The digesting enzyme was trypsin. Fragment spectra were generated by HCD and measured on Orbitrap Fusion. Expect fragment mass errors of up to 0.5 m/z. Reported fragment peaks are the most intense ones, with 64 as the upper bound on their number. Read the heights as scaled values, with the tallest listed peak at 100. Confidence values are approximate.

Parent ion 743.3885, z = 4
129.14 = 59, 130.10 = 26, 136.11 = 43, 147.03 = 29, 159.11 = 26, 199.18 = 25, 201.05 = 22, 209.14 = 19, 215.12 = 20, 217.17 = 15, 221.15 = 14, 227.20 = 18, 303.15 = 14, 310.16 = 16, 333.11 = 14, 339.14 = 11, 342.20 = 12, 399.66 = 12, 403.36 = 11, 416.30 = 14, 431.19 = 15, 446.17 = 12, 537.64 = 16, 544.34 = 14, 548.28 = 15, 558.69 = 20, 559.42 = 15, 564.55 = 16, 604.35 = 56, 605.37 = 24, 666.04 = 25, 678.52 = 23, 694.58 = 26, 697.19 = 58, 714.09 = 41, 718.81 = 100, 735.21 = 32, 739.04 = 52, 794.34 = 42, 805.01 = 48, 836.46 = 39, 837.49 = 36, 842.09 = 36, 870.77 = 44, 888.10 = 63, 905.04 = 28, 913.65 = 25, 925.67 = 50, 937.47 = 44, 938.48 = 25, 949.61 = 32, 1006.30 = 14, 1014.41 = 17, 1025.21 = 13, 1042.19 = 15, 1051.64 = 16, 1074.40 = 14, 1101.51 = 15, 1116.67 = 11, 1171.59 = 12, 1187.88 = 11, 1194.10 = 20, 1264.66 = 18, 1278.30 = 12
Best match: VPLHTLRADIDYNTSEAHTTYGVIGVK (prob. 99%)
PTMs: none
Share of listed intensity explained: 42%
Neutral mass: 2969.525 Da
Stretches of unproven order: V1-P2, L6-R7, D9-I10, Y12-E16, Y21-V23, G25-V26
Interpreted peaks:
129.14 = 59 (unknown), 130.10 = 26 (unknown), 136.11 = 43 (Y immonium), 147.03 = 29 (y1), 159.11 = 26 (unknown), 199.18 = 25 (unknown), 201.05 = 22 (unknown), 209.14 = 19 (unknown), 215.12 = 20 (unknown), 217.17 = 15 (unknown), 221.15 = 14 (unknown), 227.20 = 18 (unknown), 303.15 = 14 (y3), 310.16 = 16 (b3), 333.11 = 14 (unknown), 339.14 = 11 (unknown), 342.20 = 12 (unknown), 399.66 = 12 (unknown), 403.36 = 11 (unknown), 416.30 = 14 (y4), 431.19 = 15 (unknown), 446.17 = 12 (unknown), 537.64 = 16 (unknown), 544.34 = 14 (unknown), 548.28 = 15 (b5), 558.69 = 20 (b10++), 559.42 = 15 (unknown), 564.55 = 16 (unknown), 604.35 = 56 (unknown), 605.37 = 24 (unknown), 666.04 = 25 (unknown), 678.52 = 23 (unknown), 694.58 = 26 (unknown), 697.19 = 58 (unknown), 714.09 = 41 (unknown), 718.81 = 100 (y20+++), 735.21 = 32 (y7), 739.04 = 52 (parent-H2O++++), 794.34 = 42 (unknown), 805.01 = 48 (unknown), 836.46 = 39 (y8), 837.49 = 36 (unknown), 842.09 = 36 (y23+++), 870.77 = 44 (y16++), 888.10 = 63 (y24+++), 905.04 = 28 (unknown), 913.65 = 25 (b16++), 925.67 = 50 (y25+++), 937.47 = 44 (y9), 938.48 = 25 (y9 iso1), 949.61 = 32 (unknown), 1006.30 = 14 (unknown), 1014.41 = 17 (unknown), 1025.21 = 13 (unknown), 1042.19 = 15 (y19++), 1051.64 = 16 (unknown), 1074.40 = 14 (y10), 1101.51 = 15 (unknown), 1116.67 = 11 (b10), 1171.59 = 12 (unknown), 1187.88 = 11 (unknown), 1194.10 = 20 (unknown), 1264.66 = 18 (unknown), 1278.30 = 12 (b23++)